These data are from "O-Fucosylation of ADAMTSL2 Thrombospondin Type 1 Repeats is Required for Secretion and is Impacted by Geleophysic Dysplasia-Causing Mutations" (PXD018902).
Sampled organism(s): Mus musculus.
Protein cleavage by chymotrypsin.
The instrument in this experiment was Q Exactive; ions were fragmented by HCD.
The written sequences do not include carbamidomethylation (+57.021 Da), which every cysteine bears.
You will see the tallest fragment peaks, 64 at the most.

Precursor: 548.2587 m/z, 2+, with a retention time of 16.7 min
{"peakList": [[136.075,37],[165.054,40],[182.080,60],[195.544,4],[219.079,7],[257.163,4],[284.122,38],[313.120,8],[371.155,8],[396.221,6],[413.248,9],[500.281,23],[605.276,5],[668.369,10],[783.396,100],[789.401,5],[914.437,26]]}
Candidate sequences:
1) KQGVSPADMY (confidence 99%)
Modifications: none; Precursor error: -3.5 ppm; Cleavages seen: 6 of 9; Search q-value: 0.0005; Source protein: ADAMTS-like protein 2 (Adamtsl2, Q7TSK7); Position in protein: 563-572; Protein's organism: Mus musculus; Residues whose order the peaks leave open: K1-Q2, G3-V4, P6-A7
Fragment assignments: 783.396: b8, 182.080: y1, 284.122: internal-PAD, 136.075: immonium Y, 914.437: b9, 500.281: b5, 668.369: b7, 413.248: b4, 371.155: internal-SPAD, 313.120: y2, 396.221: b4-NH3, 257.163: b2